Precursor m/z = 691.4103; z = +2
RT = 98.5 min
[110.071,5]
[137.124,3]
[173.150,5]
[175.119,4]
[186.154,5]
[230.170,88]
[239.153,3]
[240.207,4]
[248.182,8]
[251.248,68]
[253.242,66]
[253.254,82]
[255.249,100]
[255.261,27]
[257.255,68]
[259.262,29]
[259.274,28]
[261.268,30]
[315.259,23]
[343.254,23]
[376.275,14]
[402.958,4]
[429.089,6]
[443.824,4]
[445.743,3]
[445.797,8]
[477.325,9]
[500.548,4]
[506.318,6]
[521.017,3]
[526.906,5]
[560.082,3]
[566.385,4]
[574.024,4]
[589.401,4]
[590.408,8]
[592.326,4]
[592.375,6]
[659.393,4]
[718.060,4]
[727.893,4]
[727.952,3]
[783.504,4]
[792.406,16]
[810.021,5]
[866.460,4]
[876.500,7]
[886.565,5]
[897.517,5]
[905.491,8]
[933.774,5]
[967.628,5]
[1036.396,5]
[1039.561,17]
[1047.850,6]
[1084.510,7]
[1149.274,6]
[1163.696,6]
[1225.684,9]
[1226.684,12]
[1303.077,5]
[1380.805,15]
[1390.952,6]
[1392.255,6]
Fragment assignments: 376.275 = y(1), 477.325 = y(2), 590.408 = y(3), 876.500 = y(7), 1039.561 = y(8), 343.254 = b(1), 506.318 = b(2), 792.406 = b(6), 905.491 = b(7), 315.259 = a(1), 230.170 = tag ion
Proposed peptide: [TMT6plex]-LYGGGDLTK[TMT6plex] - 90%
PTMs: a TMT 6/10/11-plex tag on the N-terminus and a TMT 6/10/11-plex tag on K9
Calculated monoisotopic mass: 1380.8019 Da
Intensity explained: 23%
Bonds covered: 5 of 8
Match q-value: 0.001
Source protein: ATP synthase-coupling factor 6, mitochondrial (A0A3Q2EEA9)
Residues: 83-91
Organism: Cyprinodon variegatus
Precursor neutral mass: 1380.806 Da
Residues the ladder does not order: G3-D6

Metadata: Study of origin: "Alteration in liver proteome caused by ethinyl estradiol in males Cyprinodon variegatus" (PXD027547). Sample: Cyprinodon variegatus. Sample details: run type: fraction series; material: liver; sex: male; TMT mix: 5 ethinyl estradiol 100 ng/L pools and 5 solvent control (DMSO) pools; time: 7 days exposure. The digestion used trypsin. Acquisition instrument: LTQ Orbitrap Elite.